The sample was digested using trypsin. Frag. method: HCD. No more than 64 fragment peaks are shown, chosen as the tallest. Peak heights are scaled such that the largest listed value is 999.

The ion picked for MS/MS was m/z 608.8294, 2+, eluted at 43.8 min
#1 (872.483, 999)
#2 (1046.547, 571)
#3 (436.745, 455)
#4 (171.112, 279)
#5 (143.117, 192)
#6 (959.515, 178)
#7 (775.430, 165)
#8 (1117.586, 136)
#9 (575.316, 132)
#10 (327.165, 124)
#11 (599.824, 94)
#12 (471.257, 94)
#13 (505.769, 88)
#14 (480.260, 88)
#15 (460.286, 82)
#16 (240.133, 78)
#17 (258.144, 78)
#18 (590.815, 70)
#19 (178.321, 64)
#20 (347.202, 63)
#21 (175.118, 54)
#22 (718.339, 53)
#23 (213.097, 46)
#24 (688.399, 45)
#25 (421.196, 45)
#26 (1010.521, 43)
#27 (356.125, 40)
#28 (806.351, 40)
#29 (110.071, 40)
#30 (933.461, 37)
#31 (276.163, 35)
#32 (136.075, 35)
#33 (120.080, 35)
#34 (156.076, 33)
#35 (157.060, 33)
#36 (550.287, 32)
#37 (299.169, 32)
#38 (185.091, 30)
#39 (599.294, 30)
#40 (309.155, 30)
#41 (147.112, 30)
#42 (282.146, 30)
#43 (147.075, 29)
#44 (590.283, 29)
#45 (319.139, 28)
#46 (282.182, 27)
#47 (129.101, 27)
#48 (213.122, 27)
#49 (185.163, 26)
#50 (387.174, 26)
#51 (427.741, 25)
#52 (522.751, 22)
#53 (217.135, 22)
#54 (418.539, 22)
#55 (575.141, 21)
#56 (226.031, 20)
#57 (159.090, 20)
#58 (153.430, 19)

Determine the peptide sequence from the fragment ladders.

The precursor sits at m/z 608.8294 with charge 2+, so the neutral mass is 1215.644 Da.

y ions, from the C-terminus, starting at water plus a proton (19.018):
y1 175.118: +156.100 = R
y2 276.163: +101.045 = T
y3 347.202: +71.039 = A
y4 460.286: +113.084 = L/I
y5 575.316: +115.030 = D
y6 688.399: +113.083 = L/I
y7 775.430: +87.031 = S
y8 872.483: +97.053 = P
y9 959.515: +87.032 = S
y10 1046.547: +87.032 = S
y11 1117.586: +71.039 = A
Remaining mass between the last y ion and MH+: 99.07 = V

Stepping through the b ions from the N-terminus, beginning from a proton (1.007):
b2 171.112: +170.105 = a gap consistent with A + V, or G + L/I
b3 258.144: +87.032 = S

VASSPSIDIATR matches; calculated mass 1215.646 Da. The mass differences alone cannot distinguish L from I.

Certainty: secure
Ions assigned:
- a2, 143.117
- b2, 171.112
- y1, 175.118
- internal SP, 185.091
- b3-H2O, 240.133
- b3, 258.144
- y2, 276.163
- b4-H2O, 327.165
- y3, 347.202
- y8-H2O++, 427.741
- y8++, 436.745
- y4, 460.286
- y9-H2O++, 471.257
- y9++, 480.260
- y11-H2O++, 550.287
- y5, 575.316
- precursor-H2O++, 599.824
- y6, 688.399
- y7, 775.430
- y8, 872.483
- y9, 959.515
- y10, 1046.547
- y11, 1117.586